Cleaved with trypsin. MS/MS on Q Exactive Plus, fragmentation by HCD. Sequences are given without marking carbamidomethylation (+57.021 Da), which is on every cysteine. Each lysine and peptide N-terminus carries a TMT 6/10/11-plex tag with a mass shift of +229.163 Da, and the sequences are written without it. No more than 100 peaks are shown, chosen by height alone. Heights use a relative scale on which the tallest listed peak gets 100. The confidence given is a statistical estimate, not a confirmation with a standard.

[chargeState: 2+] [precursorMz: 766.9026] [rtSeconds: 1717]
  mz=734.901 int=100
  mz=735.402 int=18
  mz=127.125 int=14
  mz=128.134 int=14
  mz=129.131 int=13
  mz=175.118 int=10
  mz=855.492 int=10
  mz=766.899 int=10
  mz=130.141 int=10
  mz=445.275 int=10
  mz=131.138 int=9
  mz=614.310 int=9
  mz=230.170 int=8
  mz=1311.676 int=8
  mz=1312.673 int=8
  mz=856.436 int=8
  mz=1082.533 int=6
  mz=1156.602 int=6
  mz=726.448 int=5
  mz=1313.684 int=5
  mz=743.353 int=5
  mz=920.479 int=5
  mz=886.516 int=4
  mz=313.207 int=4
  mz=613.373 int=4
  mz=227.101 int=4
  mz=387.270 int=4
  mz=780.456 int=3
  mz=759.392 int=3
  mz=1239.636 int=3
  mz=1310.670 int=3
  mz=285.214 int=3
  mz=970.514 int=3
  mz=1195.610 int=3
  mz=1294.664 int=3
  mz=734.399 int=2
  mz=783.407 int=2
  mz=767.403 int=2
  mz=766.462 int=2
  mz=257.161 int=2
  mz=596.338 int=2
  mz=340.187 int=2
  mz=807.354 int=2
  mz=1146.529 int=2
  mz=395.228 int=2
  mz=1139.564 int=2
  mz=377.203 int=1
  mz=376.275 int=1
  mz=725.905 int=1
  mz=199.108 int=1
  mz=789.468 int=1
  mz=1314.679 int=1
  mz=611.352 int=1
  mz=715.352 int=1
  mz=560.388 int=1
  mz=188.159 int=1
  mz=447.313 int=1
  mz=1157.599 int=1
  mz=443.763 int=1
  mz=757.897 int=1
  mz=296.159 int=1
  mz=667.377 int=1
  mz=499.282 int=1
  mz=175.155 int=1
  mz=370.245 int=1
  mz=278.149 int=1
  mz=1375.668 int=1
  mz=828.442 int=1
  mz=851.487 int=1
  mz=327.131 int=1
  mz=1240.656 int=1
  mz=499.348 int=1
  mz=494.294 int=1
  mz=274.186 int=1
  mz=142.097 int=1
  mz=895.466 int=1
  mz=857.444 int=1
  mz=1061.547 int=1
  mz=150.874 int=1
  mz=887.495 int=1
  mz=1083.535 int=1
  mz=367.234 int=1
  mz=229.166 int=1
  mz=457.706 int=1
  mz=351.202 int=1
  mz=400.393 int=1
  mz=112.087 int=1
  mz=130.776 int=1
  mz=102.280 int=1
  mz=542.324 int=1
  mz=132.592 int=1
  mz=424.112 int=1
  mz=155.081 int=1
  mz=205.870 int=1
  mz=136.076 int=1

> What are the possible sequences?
{"M(+15.99)WDELPEIVR": "near certain"}

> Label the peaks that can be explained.
112.087 [Imm-R-NH3], 127.125 [reporter ion], 128.134 [reporter ion], 129.131 [reporter ion], 130.141 [reporter ion], 131.138 [reporter ion], 175.118 [y1+], 230.170 [whole tag], 257.161 [y2-NH3+], 274.186 [y2+], 340.187 [internal ELP], 370.245 [y3-NH3+], 377.203 [b1+], 387.270 [y3+], 499.282 [y4-NH3+], 596.338 [y5-NH3+], 613.373 [y5+], 614.310 [b3-CH4SO+], 726.448 [y6+], 734.901 [precursor-CH4SO++], 735.402 [precursor-CH4SO++ isotope], 743.353 [b4-CH4SO+], 757.897 [precursor-H2O++], 766.899 [precursor++], 767.403 [precursor++ isotope], 807.354 [b4+], 855.492 [y7+], 856.436 [b5-CH4SO+], 857.444 [b5-CH4SO+ isotope], 970.514 [y8+], 1082.533 [b7-CH4SO+], 1083.535 [b7-CH4SO+ isotope], 1139.564 [y9-NH3+], 1146.529 [b7+], 1156.602 [y9+], 1157.599 [y9+ isotope], 1195.610 [b8-CH4SO+]

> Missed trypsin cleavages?
Zero.

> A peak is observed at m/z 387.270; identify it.
m/z 387.270 = y3+; the last 3 residues (IVR), charge 1+.

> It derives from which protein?
D-beta-hydroxybutyrate dehydrogenase, mitochondrial (BDH1, Q5ZJZ5), residues 256 to 265; number of other genes with the same peptide: 1.

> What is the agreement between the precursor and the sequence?
Calculated m/z 766.9027 implies an error of -0.1 ppm.